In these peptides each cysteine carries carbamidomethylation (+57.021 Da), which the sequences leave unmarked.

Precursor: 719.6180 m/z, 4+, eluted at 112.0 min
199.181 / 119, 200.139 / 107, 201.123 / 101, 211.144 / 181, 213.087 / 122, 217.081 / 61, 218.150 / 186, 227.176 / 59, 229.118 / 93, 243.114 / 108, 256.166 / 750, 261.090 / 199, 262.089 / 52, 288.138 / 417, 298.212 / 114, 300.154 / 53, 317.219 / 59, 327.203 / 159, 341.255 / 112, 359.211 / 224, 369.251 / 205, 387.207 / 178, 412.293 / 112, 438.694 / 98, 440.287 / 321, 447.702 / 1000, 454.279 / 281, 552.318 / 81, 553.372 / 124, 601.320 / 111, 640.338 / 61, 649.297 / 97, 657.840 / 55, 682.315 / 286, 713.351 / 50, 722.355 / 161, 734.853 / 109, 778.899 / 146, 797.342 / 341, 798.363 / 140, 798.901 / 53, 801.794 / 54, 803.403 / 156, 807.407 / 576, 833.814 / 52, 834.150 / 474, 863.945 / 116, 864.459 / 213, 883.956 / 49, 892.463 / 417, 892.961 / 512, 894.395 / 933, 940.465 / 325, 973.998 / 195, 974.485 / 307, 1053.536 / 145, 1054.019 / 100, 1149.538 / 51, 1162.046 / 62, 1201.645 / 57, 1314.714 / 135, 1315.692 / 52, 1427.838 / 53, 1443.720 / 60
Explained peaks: y2 at 218.150 | y3 at 317.219 | y4 at 454.279 | y6 at 640.338 | y7 at 803.403 | y8 at 940.465 | y9 at 1053.536 | y11^2 at 657.840 | y12 at 1443.720 | y12^2 at 722.355 | y13^2 at 778.899 | y14^2 at 807.407 | y15^2 at 863.945 | y16^2 at 892.463 | y17^2 at 973.998 | y18^2 at 1054.019 | y20^2 at 1162.046 | b3 at 256.166 | b4 at 369.251 | b5 at 440.287 | b6 at 553.372 | y2-H2O at 200.139 | y2-NH3 at 201.123 | y12-H2O^2 at 713.351 | y14-NH3^2 at 798.901 | y16-NH3^2 at 883.956 | a4 at 341.255 | a5 at 412.293 | int. ALL at 298.212 | int. ALD at 300.154 | y16^2 13C at 892.961
Putative peptide: AALLALDTCYGLGLENFLHYADHVAK
Probability: 0.99
Molecular formula: C131H199N33O38S; Calculated monoisotopic mass: 2874.4375 Da; Precursor error: +1.9 ppm; Intensity explained: 47%; Bonds covered: 19 of 25; Protein's organism: Myxococcus xanthus; Neutral mass: 2874.443 Da; Residues the ladder does not order: A1-L3, D7-T8, N16-F17, A21-D22, A25-K26

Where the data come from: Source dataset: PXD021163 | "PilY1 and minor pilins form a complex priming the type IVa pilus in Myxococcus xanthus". The sample was prepared from Myxococcus xanthus DK 1622. The study asks how PilY1 and four minor pilins contribute to type IVa pilus extension in Myxococcus xanthus. Label-free proteomics was used on whole-cell extracts of cells grown on CTT agar and on pull-downs of tagged PilY1.3 or PilW3 against tagged GFP controls, to find interaction partners within the pilus machine. Proteins were cut into peptides with trypsin. The instrument in this experiment was Q Exactive.